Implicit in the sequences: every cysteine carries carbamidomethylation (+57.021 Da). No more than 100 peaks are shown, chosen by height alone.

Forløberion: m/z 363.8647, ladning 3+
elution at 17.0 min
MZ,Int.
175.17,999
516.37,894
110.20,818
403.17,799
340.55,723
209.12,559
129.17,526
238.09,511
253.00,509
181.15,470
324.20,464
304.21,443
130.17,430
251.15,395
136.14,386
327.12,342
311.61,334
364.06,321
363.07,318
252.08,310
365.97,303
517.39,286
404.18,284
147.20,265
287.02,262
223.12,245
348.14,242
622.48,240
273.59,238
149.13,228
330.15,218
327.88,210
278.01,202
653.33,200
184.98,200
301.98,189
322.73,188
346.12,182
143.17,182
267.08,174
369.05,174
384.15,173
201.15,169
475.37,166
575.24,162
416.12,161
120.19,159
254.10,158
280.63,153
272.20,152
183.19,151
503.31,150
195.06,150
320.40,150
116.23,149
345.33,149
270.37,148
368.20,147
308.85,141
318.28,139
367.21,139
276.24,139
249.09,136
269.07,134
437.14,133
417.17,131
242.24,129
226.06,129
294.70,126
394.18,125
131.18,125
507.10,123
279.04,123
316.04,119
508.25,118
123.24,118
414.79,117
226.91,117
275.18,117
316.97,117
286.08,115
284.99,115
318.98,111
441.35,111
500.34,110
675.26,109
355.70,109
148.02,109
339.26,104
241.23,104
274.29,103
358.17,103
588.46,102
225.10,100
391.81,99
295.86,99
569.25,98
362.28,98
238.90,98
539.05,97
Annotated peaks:
y1	175.17
y2	304.21
y3	403.17
y4	516.37
y5	653.33
y5^2	327.12
y7^2	441.35
y8^3	340.55
b2	209.12
b3	324.20
a2	181.15
H immonium	110.20
y3 isotope	404.18
y4 isotope	517.39
Interpretation: AHDLHLVER [very high]
Chemical formula: C47H76N16O14 | Bonds covered: 8 of 8 | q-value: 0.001

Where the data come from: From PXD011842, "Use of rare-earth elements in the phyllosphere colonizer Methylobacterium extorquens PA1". The sample was prepared from Methylorubrum extorquens PA1. Sample conditions: strain: PA1; material: bacterial cells. Peptides were generated by digestion with trypsin. Spectra were acquired by HCD fragmentation; the instrument was Orbitrap Fusion. Fragment tolerance: 0.5 m/z.